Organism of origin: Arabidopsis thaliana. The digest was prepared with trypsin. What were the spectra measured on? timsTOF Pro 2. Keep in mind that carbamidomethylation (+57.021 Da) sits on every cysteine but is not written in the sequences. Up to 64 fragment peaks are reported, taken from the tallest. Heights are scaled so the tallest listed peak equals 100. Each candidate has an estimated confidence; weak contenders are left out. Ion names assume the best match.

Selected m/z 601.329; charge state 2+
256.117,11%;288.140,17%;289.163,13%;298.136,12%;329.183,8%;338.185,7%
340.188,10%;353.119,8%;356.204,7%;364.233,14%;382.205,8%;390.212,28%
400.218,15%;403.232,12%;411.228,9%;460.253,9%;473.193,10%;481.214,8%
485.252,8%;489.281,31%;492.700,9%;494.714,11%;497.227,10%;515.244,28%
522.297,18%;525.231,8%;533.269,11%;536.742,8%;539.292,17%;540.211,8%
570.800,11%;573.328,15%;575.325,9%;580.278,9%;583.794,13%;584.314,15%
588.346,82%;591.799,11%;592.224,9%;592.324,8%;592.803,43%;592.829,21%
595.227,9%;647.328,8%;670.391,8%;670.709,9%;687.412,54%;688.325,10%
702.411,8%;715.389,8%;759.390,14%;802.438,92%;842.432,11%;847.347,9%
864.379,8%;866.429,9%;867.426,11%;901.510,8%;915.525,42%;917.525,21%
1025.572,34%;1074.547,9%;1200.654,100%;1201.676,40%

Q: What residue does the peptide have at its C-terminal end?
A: Arginine, written R.

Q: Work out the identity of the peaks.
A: y2 (289.16), y3 (390.21), y4 (489.28), y5 (588.35), y6 (687.41), y7 (802.44), y8 (915.53), y9^2 (522.30), b4 (400.22), b5 (515.24), y6-NH3 (670.39), y9-H2O (1025.57), b4-H2O (382.21), b5-H2O (497.23), p-H2O^2 (592.32), p-NH3^2 (592.83), int(SQL) (329.18)

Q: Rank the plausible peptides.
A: ASQLDVVVTNR
Confidence: 99%
Competing matches: none

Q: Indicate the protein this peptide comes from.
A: Large ribosomal subunit protein eL32z (RPL32A, P49211), residues 113 to 123.

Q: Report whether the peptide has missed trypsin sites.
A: Missed sites: 0.

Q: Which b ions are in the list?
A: b4 and b5.